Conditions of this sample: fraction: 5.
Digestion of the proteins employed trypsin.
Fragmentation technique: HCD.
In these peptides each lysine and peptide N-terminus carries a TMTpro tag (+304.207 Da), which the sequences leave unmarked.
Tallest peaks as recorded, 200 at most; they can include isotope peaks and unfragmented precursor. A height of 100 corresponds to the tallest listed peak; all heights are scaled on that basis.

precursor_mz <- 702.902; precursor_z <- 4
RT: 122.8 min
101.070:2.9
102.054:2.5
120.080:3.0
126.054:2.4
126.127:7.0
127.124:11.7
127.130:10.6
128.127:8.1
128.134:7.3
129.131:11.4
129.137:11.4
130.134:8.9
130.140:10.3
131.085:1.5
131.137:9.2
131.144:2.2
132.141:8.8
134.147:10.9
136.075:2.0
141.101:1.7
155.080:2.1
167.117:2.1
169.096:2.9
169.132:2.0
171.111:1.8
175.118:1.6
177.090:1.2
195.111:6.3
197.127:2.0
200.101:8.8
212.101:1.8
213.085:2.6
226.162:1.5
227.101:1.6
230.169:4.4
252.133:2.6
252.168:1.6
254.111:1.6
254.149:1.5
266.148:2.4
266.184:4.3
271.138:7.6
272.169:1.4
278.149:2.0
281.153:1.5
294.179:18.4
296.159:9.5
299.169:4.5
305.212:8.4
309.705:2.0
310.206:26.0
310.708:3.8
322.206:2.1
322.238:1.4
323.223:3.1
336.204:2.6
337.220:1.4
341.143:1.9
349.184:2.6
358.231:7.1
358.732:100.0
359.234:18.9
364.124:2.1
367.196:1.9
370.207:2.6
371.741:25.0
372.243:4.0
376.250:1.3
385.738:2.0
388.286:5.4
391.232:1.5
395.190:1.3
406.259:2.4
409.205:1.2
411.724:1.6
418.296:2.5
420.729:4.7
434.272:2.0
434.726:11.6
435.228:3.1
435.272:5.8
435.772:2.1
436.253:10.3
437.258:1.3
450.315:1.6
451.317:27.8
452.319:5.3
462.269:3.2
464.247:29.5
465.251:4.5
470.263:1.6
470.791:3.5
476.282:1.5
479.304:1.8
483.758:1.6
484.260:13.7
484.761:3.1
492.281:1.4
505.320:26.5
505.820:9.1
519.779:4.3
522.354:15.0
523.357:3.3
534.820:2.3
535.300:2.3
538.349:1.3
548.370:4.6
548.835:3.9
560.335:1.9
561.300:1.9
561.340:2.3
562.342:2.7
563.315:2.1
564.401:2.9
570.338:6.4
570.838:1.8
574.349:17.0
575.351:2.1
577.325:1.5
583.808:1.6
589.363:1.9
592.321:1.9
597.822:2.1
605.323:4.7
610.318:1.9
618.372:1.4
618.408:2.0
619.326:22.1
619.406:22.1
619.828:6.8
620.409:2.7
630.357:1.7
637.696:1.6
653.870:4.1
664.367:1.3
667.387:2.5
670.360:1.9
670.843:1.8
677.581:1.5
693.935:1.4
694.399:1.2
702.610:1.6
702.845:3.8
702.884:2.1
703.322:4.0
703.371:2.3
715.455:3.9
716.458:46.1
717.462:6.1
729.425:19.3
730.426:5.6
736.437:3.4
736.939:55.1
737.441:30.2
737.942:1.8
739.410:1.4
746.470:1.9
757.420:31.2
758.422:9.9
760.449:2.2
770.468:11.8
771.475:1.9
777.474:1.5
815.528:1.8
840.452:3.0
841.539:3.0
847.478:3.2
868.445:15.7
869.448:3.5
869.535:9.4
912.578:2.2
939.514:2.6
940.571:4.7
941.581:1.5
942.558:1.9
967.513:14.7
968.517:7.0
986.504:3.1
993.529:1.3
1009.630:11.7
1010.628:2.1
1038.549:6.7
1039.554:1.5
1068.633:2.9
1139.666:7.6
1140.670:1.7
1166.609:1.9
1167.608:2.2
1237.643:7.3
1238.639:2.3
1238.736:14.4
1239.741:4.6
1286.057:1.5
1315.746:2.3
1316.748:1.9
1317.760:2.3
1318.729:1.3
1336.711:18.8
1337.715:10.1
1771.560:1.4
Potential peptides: {"TVS(+79.97)PVVAQAVPPTPAPPVPPAK": 0.90}
Modifications: phosphorylation on S3
Formula: C115[13C]14H213N26[15N]4O36P
Monoisotopic mass: 2807.5847 Da
Explained intensity: 68%
Backbone bonds with an ion: 15 of 21
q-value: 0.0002
Observed mass: 2807.579 Da
Order not fixed by the main ion series: V2-V5, P11-T13, P14-A15
Explained peaks: y1 = 451.317 | y1²⁺ = 226.162 | y2 = 522.354 | y3 = 619.406 | y3²⁺ = 310.206 | y4 = 716.458 | y4²⁺ = 358.732 | y5 = 815.528 | y6 = 912.578 | y7 = 1009.630 | y7²⁺ = 505.320 | y9²⁺ = 589.363 | y12²⁺ = 736.939 | b1 = 406.259 | b5 = 868.445 | b6 = 967.513 | b7 = 1038.549 | b8 = 1166.609 | b9 = 1237.643 | b10 = 1336.711 | y13-H2O²⁺ = 777.474 | b3-H3PO4 = 574.349 | b5-H3PO4 = 770.468 | b6-H3PO4 = 869.535 | b7-H3PO4 = 940.571 | b8-H3PO4 = 1068.633 | b9-H3PO4 = 1139.666 | b10-H3PO4 = 1238.736 | a5 = 840.452 | a6 = 939.514 | int. PA-CO = 141.101 | int. PP-CO = 167.117 | int. PA = 169.096 | int. PV-CO = 169.132 | int. VA = 171.111 | int. PP = 195.111 | int. PV = 197.127 | int. AQ = 200.101 | int. PAP = 266.148 | int. AQA = 271.138 | int. PPT-H2O = 278.149 | int. VPP = 294.179 | int. PPT = 296.159 | int. VAQ = 299.169 | int. VS(+79.97)P = 364.124 | int. PTPA = 367.196 | int. VAQA = 370.207 | int. PPVP = 391.232 | int. PAPPV = 462.269 | int. PPTPA = 464.247 | int. PPTPAP = 561.300 | imm Q = 101.070 | intact tag = 305.212 | reporter = 126.127 | reporter = 127.124 | reporter = 127.130 | reporter = 128.127 | reporter = 128.134 | reporter = 129.131 | reporter = 129.137 | reporter = 130.134 | reporter = 130.140 | reporter = 131.137 | reporter = 131.144 | reporter = 132.141 | reporter = 134.147 | y3²⁺ iso1 = 310.708 | y4²⁺ iso1 = 359.234 | y1 iso1 = 452.319 | int. PPTPA iso1 = 465.251 | y7²⁺ iso1 = 505.820 | y2 iso1 = 523.357 | b3-H3PO4 iso1 = 575.351 | y3 iso1 = 620.409 | y4 iso1 = 717.462 | y12²⁺ iso1 = 737.441 | y12²⁺ iso2 = 737.942 | b5-H3PO4 iso1 = 771.475 | b5 iso1 = 869.448 | b7-H3PO4 iso1 = 941.581 | b6 iso1 = 968.517 | y7 iso1 = 1010.628 | b7 iso1 = 1039.554 | b9-H3PO4 iso1 = 1140.670 | b8 iso1 = 1167.608 | b9 iso1 = 1238.639 | b10-H3PO4 iso1 = 1239.741 | b10 iso1 = 1337.715